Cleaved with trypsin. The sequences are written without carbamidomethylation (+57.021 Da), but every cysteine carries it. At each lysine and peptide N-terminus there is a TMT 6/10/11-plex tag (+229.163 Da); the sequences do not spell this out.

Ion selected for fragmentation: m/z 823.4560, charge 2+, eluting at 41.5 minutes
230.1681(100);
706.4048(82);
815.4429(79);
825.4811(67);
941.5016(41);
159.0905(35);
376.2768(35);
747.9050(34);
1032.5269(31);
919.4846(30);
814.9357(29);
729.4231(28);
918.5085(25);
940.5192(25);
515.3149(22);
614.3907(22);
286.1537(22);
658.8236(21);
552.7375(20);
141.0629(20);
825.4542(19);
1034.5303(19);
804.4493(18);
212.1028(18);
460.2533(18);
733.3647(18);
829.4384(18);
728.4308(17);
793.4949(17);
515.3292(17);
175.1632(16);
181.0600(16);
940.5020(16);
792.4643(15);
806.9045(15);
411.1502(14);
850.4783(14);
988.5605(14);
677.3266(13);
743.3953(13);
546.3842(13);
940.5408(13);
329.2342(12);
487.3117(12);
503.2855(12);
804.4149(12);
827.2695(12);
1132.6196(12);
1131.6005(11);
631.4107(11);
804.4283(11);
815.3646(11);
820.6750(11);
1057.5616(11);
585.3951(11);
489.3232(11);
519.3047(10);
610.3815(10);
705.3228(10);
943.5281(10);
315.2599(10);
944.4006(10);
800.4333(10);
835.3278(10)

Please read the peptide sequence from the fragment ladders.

Precursor (2+) at m/z 823.4560: neutral mass 1644.897 Da.

With water plus a proton (19.018) as the starting point, the y ladder from the C-terminus reads:
y1 376.2768: +357.2590 = K(+229.16)
y3 546.3842: +170.1074 = tentatively A + V, or G + L/I, order unknown
y4 706.4048: +160.0206 = C(+57.02)
y(n) 1032.5269: +326.1221 = a mass that would fit Y + Y
y(n) 1131.6005: +99.0736 = V
From the end of the y ladder to the whole peptide (MH+): 514.30 = tentatively E + R, or V + W, after taking off the terminal +229.16, order unknown

b series, reading in from the N-terminus, initial value a proton (1.007):
b1 329.2342: +328.2269 = V with the terminal +229.16
b2 515.3149: +186.0807 = W
b3 614.3907: +99.0758 = V
b4 728.4308: +114.0401 = N
b5 825.4811: +97.0503 = P
b6 940.5020: +115.0209 = D

Reading, N- to C-terminus: VWVNPDC(170.1074 Da)K (unresolved stretches are given as masses).

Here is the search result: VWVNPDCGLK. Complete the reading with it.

GL weighs 170.106, for the gap of 170.1074.
Its calculated mass is 1644.906 Da, and the precursor gives 1644.897.

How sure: very strong
Fragment ions: 159.09 -> imm(W) | 230.17 -> whole tag | 329.23 -> b1 | 376.28 -> y1 | 515.31 -> b2 | 546.38 -> y3 | 614.39 -> b3 | 706.40 -> y4 | 728.43 -> b4 | 804.41 -> y5-NH3 | 814.94 -> prec-NH3++ | 825.48 -> b5 | 918.51 -> y6 | 940.50 -> b6 | 1032.53 -> y7 | 1131.60 -> y8